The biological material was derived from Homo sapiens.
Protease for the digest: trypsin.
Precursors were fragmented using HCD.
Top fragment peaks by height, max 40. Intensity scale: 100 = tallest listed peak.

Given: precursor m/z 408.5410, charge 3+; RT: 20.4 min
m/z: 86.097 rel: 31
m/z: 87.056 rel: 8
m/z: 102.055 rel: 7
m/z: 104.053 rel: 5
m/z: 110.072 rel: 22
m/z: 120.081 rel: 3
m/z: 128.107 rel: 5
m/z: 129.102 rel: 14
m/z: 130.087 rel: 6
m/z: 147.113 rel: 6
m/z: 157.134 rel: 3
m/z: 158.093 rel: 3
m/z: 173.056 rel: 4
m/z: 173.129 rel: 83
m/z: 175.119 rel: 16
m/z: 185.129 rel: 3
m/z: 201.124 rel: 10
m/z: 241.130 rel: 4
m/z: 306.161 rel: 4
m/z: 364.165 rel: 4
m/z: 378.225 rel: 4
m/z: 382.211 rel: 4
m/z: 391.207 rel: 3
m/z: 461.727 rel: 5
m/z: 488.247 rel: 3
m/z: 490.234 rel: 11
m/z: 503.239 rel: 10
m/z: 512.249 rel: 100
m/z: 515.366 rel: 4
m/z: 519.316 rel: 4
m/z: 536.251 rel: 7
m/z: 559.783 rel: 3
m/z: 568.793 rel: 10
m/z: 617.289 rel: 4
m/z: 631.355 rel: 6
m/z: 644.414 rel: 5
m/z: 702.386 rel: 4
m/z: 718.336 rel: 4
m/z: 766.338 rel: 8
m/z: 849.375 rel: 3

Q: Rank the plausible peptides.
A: {"SLTRTEETMR": 0.99}

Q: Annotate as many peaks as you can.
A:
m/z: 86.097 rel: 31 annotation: imm(L/I)
m/z: 87.056 rel: 8 annotation: none
m/z: 102.055 rel: 7 annotation: imm(E)
m/z: 104.053 rel: 5 annotation: imm(M)
m/z: 110.072 rel: 22 annotation: none
m/z: 120.081 rel: 3 annotation: none
m/z: 128.107 rel: 5 annotation: none
m/z: 129.102 rel: 14 annotation: none
m/z: 130.087 rel: 6 annotation: none
m/z: 147.113 rel: 6 annotation: none
m/z: 157.134 rel: 3 annotation: none
m/z: 158.093 rel: 3 annotation: y1-NH3
m/z: 173.056 rel: 4 annotation: none
m/z: 173.129 rel: 83 annotation: a2
m/z: 175.119 rel: 16 annotation: y1
m/z: 185.129 rel: 3 annotation: none
m/z: 201.124 rel: 10 annotation: b2
m/z: 241.130 rel: 4 annotation: none
m/z: 306.161 rel: 4 annotation: y2
m/z: 364.165 rel: 4 annotation: none
m/z: 378.225 rel: 4 annotation: none
m/z: 382.211 rel: 4 annotation: none
m/z: 391.207 rel: 3 annotation: none
m/z: 461.727 rel: 5 annotation: y7 2+
m/z: 488.247 rel: 3 annotation: int TRTE
m/z: 490.234 rel: 11 annotation: none
m/z: 503.239 rel: 10 annotation: y8-H2O 2+
m/z: 512.249 rel: 100 annotation: y8 2+
m/z: 515.366 rel: 4 annotation: none
m/z: 519.316 rel: 4 annotation: none
m/z: 536.251 rel: 7 annotation: y4
m/z: 559.783 rel: 3 annotation: y9-H2O 2+
m/z: 568.793 rel: 10 annotation: y9 2+
m/z: 617.289 rel: 4 annotation: none
m/z: 631.355 rel: 6 annotation: none
m/z: 644.414 rel: 5 annotation: none
m/z: 702.386 rel: 4 annotation: none
m/z: 718.336 rel: 4 annotation: none
m/z: 766.338 rel: 8 annotation: y6
m/z: 849.375 rel: 3 annotation: none

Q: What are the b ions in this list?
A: b2.

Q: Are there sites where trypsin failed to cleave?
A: Count: 1. Location: after R4.

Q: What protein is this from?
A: Zinc finger protein 827 (ZNF827, Q17R98), residues 227 to 236.

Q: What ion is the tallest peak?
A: The peak at m/z 512.249 comes from y8 2+, that is, the last 8 residues (TRTEETMR), charge 2+.